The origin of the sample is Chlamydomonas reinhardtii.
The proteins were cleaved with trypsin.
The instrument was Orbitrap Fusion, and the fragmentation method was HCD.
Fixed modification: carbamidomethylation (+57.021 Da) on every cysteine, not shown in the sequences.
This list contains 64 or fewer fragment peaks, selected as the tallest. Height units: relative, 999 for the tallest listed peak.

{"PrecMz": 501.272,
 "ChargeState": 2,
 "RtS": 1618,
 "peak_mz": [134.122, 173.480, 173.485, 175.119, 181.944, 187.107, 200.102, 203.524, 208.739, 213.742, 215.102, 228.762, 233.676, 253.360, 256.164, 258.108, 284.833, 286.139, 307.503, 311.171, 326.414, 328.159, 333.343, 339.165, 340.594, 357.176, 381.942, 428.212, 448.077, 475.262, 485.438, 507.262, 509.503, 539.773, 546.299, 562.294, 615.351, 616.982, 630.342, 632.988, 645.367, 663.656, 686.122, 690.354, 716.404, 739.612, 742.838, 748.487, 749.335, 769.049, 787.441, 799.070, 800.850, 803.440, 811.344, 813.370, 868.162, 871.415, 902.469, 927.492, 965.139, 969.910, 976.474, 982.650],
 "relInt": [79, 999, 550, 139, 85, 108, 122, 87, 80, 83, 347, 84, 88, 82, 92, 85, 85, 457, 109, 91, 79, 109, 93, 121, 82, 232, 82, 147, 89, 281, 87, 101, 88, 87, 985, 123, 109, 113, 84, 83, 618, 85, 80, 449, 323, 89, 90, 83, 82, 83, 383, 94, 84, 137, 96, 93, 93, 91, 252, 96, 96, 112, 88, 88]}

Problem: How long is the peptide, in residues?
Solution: A total of 10 residues.

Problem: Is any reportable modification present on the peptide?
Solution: No modification to report.

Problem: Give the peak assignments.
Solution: 175.119 = y1 | 187.107 = a2 | 215.102 = b2 | 258.108 = internal-DAA | 286.139 = b3 | 339.165 = b4-H2O | 357.176 = b4 | 475.262 = y4 | 546.299 = y5 | 645.367 = y6 | 716.404 = y7 | 787.441 = y8 | 902.469 = y9

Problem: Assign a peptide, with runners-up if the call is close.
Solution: VDAAVATAQR
Posterior probability: 99%
Likely also present: GAALGAAAGTSR (2+), giving 200.102 = b3 | 562.294 = y6 | 690.354 = y8 | 803.440 = y9